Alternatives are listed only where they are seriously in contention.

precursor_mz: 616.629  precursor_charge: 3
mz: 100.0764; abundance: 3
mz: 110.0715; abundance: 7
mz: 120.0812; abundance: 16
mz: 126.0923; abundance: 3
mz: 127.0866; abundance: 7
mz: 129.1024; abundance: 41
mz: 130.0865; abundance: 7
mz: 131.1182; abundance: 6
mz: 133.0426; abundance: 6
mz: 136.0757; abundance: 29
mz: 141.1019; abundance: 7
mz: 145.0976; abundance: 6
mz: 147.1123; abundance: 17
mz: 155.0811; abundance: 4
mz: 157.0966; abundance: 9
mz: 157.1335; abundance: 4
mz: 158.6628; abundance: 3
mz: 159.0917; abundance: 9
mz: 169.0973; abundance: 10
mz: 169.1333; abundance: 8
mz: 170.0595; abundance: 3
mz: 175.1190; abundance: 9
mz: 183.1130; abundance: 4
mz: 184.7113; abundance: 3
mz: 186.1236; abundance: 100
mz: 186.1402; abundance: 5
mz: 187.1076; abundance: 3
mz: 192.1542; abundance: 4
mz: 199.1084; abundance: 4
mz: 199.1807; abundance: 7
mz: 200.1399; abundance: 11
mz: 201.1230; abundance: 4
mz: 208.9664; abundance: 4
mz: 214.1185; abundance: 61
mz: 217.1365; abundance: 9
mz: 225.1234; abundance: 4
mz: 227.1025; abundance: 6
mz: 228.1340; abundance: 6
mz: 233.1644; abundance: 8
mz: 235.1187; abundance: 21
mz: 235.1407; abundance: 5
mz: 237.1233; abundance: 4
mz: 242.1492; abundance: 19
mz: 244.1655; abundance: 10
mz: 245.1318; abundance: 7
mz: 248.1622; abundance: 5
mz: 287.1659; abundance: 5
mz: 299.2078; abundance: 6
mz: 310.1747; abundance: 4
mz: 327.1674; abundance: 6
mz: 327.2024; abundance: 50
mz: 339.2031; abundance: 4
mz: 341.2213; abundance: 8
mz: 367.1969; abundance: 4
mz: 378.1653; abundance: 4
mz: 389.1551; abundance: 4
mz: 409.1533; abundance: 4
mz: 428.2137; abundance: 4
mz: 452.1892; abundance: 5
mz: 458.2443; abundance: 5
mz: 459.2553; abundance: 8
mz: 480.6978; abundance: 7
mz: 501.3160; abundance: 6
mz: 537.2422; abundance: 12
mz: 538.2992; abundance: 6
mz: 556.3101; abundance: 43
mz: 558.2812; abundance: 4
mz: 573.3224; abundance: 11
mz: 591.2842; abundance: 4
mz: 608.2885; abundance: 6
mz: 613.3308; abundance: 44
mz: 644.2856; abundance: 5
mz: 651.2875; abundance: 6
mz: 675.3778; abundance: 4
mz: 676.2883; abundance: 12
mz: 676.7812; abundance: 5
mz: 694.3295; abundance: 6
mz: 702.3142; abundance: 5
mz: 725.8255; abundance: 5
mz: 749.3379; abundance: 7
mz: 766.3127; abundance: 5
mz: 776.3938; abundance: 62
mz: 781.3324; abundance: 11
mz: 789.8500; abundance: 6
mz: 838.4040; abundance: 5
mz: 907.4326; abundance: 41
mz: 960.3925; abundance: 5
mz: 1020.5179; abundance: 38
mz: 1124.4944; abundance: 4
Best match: GVIQVYDLGHDGQGM(+15.99)SR - confident, 99%
Modifications: oxidation on M15
Elemental formula: C77H122N24O27S
Calculated mass: 1846.8632 Da
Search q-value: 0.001
Protein: Nuclear pore complex protein Nup155 (Nup155, Q99P88)
Protein's organism: Mus musculus
Identified fragments: 110.0715 is immonium H | 129.1024 is a2 | 136.0757 is immonium Y | 157.0966 is b2 | 175.1190 is y1 | 452.1892 is y8²⁺ | 480.6978 is y9²⁺ | 537.2422 is y10²⁺ | 644.2856 is y12-CH4SO²⁺ | 651.2875 is y6 | 676.2883 is y12²⁺ | 702.3142 is y7-CH4SO | 725.8255 is y13²⁺ | 766.3127 is y7 | 781.3324 is y14-NH3²⁺ | 789.8500 is y14²⁺ | 960.3925 is y9

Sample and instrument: Organism(s): Mus musculus. Recorded for this sample: strain: E14 mouse embryonic stem cells; material: cell lysate; genotype: stable expression of human PADI4; extract: cyclic peptide pull-down. Digestion of the proteins employed trypsin. Note that the data were acquired on Q Exactive with HCD fragmentation.